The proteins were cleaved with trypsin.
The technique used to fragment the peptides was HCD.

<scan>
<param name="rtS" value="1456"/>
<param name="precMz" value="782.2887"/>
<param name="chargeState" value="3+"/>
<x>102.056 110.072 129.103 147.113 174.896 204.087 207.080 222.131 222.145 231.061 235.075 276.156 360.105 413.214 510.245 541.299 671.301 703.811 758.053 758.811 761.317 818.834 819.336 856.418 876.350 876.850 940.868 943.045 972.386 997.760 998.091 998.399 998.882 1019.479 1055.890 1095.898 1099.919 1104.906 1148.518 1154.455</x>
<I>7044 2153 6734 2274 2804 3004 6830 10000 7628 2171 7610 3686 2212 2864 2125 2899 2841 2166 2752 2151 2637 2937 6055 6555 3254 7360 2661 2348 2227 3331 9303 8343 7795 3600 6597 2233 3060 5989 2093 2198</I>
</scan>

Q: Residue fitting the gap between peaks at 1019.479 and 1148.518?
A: Observed difference: 129.039. Matching residue: glutamate (E). Residue mass: 129.043.

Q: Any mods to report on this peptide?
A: Yes, the peptide is modified: oxidation on M1.

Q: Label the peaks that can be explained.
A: {"y1 +K": 147.11, "y2 +E": 276.16, "y3 +H": 413.21, "y5 +EE": 671.30, "y7 +GK": 856.42, "y8 +Y": 1019.48, "y8^2": 510.25, "y9 +E": 1148.52, "y11^2 +EE": 703.81, "y12^2 +D": 761.32, "y13^2 +D": 818.83, "y14^2 +D": 876.35, "y15^2 +E": 940.87, "y17^2 +DD": 1055.89, "b2 +M(+15.99)S": 235.08, "y1-H2O": 129.10, "a2": 207.08, "internal DD": 231.06, "internal DDE": 360.11, "immonium E": 102.06, "immonium H": 110.07}

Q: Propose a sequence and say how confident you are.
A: M(+15.99)SDDEDDDEEEYGKEEHEK, confident, 99%